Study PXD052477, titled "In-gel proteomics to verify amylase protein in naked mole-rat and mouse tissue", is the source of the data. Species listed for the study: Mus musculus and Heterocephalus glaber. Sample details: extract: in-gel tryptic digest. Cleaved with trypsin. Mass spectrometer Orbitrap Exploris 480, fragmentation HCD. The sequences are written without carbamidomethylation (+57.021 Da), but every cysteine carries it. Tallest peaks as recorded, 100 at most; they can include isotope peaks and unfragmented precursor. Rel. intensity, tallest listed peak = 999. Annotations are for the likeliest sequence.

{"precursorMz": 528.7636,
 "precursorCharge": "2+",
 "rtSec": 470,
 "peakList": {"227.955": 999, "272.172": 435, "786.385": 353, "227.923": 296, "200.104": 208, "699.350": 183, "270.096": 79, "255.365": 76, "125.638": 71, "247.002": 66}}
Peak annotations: {"200.104": "b3", "272.172": "y2", "699.350": "y8", "786.385": "y9"}
Best match: GAAASGGQGGAPR (90%)
Monoisotopic mass: 1055.5108 Da
Intensity explained: 43%
Bond coverage: 4 of 12
Organism: Mus musculus
Precursor neutral mass: 1055.513 Da